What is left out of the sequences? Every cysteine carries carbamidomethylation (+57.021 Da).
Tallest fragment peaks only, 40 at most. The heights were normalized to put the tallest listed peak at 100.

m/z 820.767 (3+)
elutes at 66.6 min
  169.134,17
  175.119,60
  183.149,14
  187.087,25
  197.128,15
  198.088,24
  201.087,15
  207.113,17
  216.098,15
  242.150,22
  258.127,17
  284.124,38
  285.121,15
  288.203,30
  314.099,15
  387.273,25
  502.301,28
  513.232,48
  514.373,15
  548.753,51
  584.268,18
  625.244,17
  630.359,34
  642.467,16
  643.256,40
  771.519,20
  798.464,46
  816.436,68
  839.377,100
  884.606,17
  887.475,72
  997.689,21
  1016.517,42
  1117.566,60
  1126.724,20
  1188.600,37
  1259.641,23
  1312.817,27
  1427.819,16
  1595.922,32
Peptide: GSASFAETNPADWELLEKLLIR (almost certain)
Modified residues: none
Matched intensity: 33%
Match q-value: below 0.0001
Taxon: Streptomyces peucetius
Measured neutral mass: 2459.279 Da
Order taken from the database: G1-A3, S4-N9, P10-A11
Identified fragments: [(175.119, "y1"), (198.088, "b3-H2O"), (216.098, "b3"), (284.124, "int PAD"), (285.121, "b4-H2O"), (288.203, "y2"), (514.373, "y4"), (642.467, "y5"), (771.519, "y6"), (798.464, "y13(2+)"), (884.606, "y7"), (997.689, "y8"), (1126.724, "y9"), (1312.817, "y10"), (1427.819, "y11"), (1595.922, "y13")]

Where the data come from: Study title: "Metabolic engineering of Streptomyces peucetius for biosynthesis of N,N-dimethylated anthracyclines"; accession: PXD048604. Taxonomy: Streptomyces peucetius subsp. caesius. The enzyme used for digestion was trypsin. Acquired on Q Exactive HF with HCD.